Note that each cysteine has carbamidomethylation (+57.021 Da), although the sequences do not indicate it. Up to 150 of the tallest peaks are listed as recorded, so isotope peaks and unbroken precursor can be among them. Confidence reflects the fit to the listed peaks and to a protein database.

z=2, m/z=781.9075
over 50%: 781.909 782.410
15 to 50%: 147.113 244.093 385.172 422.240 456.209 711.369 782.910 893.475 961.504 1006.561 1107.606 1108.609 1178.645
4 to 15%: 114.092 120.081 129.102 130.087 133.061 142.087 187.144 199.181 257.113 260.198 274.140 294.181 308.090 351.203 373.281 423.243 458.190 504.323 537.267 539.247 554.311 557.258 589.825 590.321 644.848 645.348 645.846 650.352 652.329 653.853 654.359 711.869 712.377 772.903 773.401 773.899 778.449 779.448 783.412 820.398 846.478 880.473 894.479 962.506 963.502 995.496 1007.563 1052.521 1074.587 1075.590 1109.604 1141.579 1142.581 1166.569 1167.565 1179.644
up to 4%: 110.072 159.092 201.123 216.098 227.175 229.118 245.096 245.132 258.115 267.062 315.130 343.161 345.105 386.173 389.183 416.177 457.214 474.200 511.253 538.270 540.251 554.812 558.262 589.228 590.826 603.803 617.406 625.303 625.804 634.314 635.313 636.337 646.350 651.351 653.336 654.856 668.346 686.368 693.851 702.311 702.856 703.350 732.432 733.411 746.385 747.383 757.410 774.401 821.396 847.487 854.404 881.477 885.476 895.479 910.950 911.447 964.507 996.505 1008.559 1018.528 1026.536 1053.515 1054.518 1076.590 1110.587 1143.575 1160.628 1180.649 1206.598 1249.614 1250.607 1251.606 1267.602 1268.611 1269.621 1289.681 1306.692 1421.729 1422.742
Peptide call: (ac)-VDQATLDKLDAGFK - almost certain
Modifications: acetylation on the N-terminus; Elemental formula: C69H111N17O24; Calculated mass: 1561.7988 Da; Share of listed intensity explained: 75%; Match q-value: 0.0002; Neutral mass: 1561.800 Da; Order not shown by the fragments: none
Fragment matches:
mz,ion
114.092,a1
120.081,imm. F
129.102,y1-18
130.087,y1-17
142.087,b1
147.113,y1
216.098,internal DQ-28
229.118,a2
244.093,internal DQ
245.096,internal DQ 13C
257.113,b2
258.115,b2 13C
294.181,y2
315.130,internal DQA
351.203,y3
385.172,b3
386.173,b3 13C
416.177,internal DQAT
422.240,y4
423.243,y4 13C
456.209,b4
457.214,b4 13C
537.267,y5
538.270,y5 13C
539.247,b5-18
540.251,b5-18 13C
554.311,y10^2
554.812,y10^2 13C
557.258,b5
558.262,b5 13C
589.825,y11^2
590.321,y11^2 13C
590.826,y11^2 13C2
644.848,y12-18^2
645.348,y12-17^2
645.846,y12-17^2 13C
646.350,y12-17^2 13C2
650.352,y6
651.351,y6 13C
652.329,b6-18
653.336,b6-18 13C
653.853,y12^2
654.359,y12^2 13C
654.856,y12^2 13C2
702.856,y13-17^2
711.369,y13^2
711.869,y13^2 13C
712.377,y13^2 13C2
772.903,p-18^2
773.401,p-17^2
773.899,p-17^2 13C
774.401,p-17^2 13C2
778.449,y7
779.448,y7 13C
781.909,p^2
782.410,p^2 13C
782.910,p^2 13C2
783.412,p^2 13C3
893.475,y8
894.479,y8 13C
895.479,y8 13C2
1006.561,y9
1007.563,y9 13C
1008.559,y9 13C2
1107.606,y10
1108.609,y10 13C
1109.604,y10 13C2
1141.579,b10
1142.581,b10 13C
1143.575,b10 13C2
1160.628,y11-18
1178.645,y11
1179.644,y11 13C
1180.649,y11 13C2
1289.681,y12-17
1306.692,y12
1421.729,y13
1422.742,y13 13C

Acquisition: The sample: organism: Ixodes scapularis; material: saliva. Enzyme: trypsin. The spectra were recorded on Q Exactive.